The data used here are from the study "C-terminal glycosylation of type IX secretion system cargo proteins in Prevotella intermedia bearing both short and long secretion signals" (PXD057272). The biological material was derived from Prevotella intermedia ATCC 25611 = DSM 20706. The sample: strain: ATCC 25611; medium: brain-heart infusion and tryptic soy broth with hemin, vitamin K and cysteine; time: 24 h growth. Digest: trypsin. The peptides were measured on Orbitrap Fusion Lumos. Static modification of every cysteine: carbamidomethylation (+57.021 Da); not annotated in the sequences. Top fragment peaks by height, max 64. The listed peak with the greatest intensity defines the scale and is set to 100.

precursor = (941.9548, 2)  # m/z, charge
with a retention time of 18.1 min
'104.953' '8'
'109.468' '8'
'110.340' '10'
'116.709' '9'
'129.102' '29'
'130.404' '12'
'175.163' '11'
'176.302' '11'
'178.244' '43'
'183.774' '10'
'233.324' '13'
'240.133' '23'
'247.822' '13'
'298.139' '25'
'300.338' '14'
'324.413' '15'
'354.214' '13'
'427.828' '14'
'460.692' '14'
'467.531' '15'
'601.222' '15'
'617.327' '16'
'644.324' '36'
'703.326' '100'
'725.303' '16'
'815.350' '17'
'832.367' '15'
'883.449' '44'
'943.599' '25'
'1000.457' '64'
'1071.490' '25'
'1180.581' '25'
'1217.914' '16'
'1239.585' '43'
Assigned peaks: 129.102 = y1-H2O; 240.133 = int PAA; 298.139 = int EPA; 644.324 = b5; 703.326 = y6; 832.367 = y7; 883.449 = b8; 1000.457 = y9; 1071.490 = y10; 1180.581 = b11; 1239.585 = y12
Shortlist:
* KKEEEPAAPAEPSNEEK [probable]
Modified residues: none
Chemical formula: C79H127N21O32
Precursor mass error: -0.3 ppm
Intensity explained: 56%
Bond coverage: 5 of 16
From protein: Large-conductance mechanosensitive channel (mscL, A0A2M8TTU9)
Protein positions: 98-114
Species: Prevotella intermedia
Residues whose order the peaks leave open: K1-E5, P6-A7, P9-A10, P12-K17